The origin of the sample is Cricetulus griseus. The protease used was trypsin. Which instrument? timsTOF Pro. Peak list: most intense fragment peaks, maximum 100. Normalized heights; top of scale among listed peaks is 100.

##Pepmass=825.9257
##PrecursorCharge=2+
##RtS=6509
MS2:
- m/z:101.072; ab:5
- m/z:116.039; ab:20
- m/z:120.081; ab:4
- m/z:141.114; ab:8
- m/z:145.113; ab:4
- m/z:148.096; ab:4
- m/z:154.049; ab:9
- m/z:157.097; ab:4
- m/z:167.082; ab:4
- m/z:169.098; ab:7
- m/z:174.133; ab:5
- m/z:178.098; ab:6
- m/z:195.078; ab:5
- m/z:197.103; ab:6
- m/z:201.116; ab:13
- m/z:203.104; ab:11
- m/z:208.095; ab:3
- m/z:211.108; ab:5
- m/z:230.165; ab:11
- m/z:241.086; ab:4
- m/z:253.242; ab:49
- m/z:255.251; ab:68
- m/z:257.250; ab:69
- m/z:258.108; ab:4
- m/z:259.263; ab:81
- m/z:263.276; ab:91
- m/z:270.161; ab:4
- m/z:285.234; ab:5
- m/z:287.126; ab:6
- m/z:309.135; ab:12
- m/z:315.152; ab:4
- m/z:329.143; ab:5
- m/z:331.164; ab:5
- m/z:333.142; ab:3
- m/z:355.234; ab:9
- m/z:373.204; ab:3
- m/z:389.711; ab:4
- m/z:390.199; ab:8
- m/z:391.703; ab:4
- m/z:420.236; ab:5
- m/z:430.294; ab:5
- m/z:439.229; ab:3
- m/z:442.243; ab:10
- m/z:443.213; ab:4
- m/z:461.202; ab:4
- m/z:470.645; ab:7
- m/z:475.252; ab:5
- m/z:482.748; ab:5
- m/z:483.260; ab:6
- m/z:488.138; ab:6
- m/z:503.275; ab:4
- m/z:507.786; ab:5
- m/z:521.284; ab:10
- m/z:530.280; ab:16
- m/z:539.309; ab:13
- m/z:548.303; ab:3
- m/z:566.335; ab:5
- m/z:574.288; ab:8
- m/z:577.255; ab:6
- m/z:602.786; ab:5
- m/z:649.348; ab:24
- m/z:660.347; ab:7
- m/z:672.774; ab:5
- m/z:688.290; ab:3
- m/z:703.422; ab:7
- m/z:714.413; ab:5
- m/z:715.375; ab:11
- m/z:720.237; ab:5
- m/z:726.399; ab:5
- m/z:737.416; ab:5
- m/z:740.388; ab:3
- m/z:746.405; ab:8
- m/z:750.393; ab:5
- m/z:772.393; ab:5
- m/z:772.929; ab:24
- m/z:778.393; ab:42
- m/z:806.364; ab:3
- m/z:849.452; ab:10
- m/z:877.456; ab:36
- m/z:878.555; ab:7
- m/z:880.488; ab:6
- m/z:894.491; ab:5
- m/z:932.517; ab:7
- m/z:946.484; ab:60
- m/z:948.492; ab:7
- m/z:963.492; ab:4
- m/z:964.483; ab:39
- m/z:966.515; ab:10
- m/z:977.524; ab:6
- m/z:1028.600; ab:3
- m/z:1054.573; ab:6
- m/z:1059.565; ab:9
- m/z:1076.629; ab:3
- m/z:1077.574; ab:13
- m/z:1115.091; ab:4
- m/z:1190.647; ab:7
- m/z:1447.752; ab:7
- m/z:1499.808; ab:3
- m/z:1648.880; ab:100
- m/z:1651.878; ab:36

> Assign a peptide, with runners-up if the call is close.
(+304.21)-DTQEVSLLQEAN
Probability: 0.99

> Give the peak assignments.
ion	m/z
b6-H2O	946.484
b4	778.393
b6	964.483
b5	877.456
b3	649.348
b7	1077.574
b2	521.284
b7-H2O	1059.565
LLQ internal	355.234
y5	574.288
b8	1190.647
b10	1447.752
immonium Q	101.072
b1	420.236
a4	750.393
QEA internal	329.143
b2-H2O	503.275
y4	461.202
y3	333.142

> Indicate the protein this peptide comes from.
Apoptotic chromatin condensation inducer in the nucleus (Acin1, A0A9J7F2V6), residues 363 to 374; it is shared, with other genes numbering 1.

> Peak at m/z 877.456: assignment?
m/z 877.456 is labelled b5, which refers to the first 5 residues (DTQEV), charge 1+.

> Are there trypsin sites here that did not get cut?
Count: 0.

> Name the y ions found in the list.
y3, y4 and y5.